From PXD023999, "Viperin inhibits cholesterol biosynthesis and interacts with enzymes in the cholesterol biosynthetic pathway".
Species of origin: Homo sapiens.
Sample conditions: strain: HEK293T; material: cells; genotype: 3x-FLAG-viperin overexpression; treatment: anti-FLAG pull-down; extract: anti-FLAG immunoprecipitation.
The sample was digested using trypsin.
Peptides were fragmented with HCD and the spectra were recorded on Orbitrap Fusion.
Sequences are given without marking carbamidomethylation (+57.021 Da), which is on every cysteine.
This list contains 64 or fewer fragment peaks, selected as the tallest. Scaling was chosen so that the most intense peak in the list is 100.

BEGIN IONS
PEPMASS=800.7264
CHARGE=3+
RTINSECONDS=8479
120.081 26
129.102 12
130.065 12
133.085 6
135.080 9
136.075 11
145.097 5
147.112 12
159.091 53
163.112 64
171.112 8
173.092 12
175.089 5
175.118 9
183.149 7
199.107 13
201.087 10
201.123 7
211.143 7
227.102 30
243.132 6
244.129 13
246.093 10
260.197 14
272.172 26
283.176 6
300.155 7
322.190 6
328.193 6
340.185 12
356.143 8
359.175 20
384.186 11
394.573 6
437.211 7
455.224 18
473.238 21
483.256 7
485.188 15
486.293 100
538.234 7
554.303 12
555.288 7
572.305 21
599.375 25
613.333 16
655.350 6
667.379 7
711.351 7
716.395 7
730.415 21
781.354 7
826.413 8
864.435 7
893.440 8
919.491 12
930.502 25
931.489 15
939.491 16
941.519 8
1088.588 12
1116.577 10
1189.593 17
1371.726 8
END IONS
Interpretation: TAAASAVLDPEEEWEAMLPELK - near certain
Modified residues: none; Formula: C106H166N24O37S; Calculated mass: 2399.1566 Da; Precursor mass error: +0.3 ppm; Protein: Condensin complex subunit 1 (NCAPD2, Q15021); Protein positions: 466-487; Protein's organism: Homo sapiens; Observed mass: 2399.157 Da; Stretches of unproven order: T1-A2, A4-A6, L8-E13, E15-A16, P19-E20
Explained peaks:
129.102	y1-H2O
145.097	a2
147.112	y1
159.091	immonium W
171.112	internal-AV
173.092	b2
183.149	internal-LP-CO
199.107	internal-PE-CO
201.087	internal-EA
211.143	internal-LP
227.102	internal-PE
244.129	b3
260.197	y2
340.185	internal-LPE
356.143	internal-PEE
384.186	b5-H2O
455.224	b6-H2O
473.238	b6
485.188	internal-PEEE
486.293	y4
572.305	b7
599.375	y5
667.379	b8-H2O
730.415	y6
930.502	y8
1116.577	y9